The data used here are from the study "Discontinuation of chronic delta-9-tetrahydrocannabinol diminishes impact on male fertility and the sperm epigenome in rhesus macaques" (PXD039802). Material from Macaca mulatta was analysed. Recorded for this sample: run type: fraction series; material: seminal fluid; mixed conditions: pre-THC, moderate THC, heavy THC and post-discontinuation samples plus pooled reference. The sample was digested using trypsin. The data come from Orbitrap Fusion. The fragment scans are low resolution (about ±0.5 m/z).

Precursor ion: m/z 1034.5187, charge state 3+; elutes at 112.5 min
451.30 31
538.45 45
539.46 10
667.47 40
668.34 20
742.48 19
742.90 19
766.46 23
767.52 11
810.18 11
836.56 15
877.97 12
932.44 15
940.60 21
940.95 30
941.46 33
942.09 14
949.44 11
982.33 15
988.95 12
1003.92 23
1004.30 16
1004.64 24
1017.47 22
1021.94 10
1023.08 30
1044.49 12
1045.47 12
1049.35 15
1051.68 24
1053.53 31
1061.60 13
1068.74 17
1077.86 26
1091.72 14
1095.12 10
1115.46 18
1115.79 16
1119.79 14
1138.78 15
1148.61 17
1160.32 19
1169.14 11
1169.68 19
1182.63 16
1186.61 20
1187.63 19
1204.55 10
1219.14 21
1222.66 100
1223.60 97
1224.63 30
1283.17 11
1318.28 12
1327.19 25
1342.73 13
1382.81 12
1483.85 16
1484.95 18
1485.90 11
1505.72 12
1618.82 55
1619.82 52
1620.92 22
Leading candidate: (+304.21)-AEVENDEMPADLPSLAADYVESK(+304.21), high
Modified residues: a TMTpro tag on the N-terminus and a TMTpro tag on K23
Elemental formula: C122[13C]14H215N27[15N]4O48S
Monoisotopic mass: 3100.5408 Da
Intensity explained: 48%
Cleavages seen: 10 of 22
Residues whose order the peaks leave open: A1-M8, P9-D11, P13-L15, D18-Y19
Explained peaks:
451.30 31 y1
538.45 45 y2
539.46 10 y2 iso1
667.47 40 y3
668.34 20 y3 iso1
742.48 19 y11 2+
742.90 19 n/a
766.46 23 y4
767.52 11 y4 iso1
810.18 11 b12 2+
836.56 15 n/a
877.97 12 n/a
932.44 15 n/a
940.60 21 y15 2+
940.95 30 n/a
941.46 33 n/a
942.09 14 n/a
949.44 11 n/a
982.33 15 n/a
988.95 12 n/a
1003.92 23 n/a
1004.30 16 n/a
1004.64 24 n/a
1017.47 22 n/a
1021.94 10 n/a
1023.08 30 n/a
1044.49 12 y6
1045.47 12 n/a
1049.35 15 n/a
1051.68 24 n/a
1053.53 31 n/a
1061.60 13 y17-H2O 2+
1068.74 17 n/a
1077.86 26 n/a
1091.72 14 n/a
1095.12 10 n/a
1115.46 18 n/a
1115.79 16 y7
1119.79 14 n/a
1138.78 15 n/a
1148.61 17 n/a
1160.32 19 n/a
1169.14 11 n/a
1169.68 19 y8-NH3
1182.63 16 n/a
1186.61 20 y8
1187.63 19 n/a
1204.55 10 b8-H2O
1219.14 21 n/a
1222.66 100 b8
1223.60 97 b8 iso1
1224.63 30 n/a
1283.17 11 n/a
1318.28 12 n/a
1327.19 25 n/a
1342.73 13 n/a
1382.81 12 n/a
1483.85 16 y11
1484.95 18 y11 iso1
1485.90 11 n/a
1505.72 12 b11
1618.82 55 b12
1619.82 52 b12 iso1
1620.92 22 n/a